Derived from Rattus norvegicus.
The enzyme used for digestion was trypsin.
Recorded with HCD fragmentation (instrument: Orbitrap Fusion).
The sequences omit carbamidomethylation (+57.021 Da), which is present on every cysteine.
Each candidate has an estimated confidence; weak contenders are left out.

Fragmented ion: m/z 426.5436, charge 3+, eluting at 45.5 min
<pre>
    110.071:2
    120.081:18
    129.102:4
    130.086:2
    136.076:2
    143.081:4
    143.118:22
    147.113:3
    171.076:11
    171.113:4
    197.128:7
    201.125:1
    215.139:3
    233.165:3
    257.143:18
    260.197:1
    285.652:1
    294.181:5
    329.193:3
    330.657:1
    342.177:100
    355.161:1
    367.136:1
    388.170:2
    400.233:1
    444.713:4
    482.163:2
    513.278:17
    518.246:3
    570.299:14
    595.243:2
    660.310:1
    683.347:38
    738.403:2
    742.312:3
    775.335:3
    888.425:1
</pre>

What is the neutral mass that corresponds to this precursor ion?
1276.609 Da, calculated as (m/z − 1.00728) × 3.

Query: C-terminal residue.
Lysine, K.

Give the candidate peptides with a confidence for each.
1. ELFLDHNDFK: 0.99

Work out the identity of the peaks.
147.113: y1 | 294.181: y2 | 660.310: y5 | 330.657: y5²⁺ | 775.335: y6 | 388.170: y6²⁺ | 888.425: y7 | 444.713: y7²⁺ | 518.246: y8²⁺ | 129.102: y1-H2O | 130.086: y1-NH3 | 215.139: a2 | 110.071: Imm-H | 120.081: Imm-F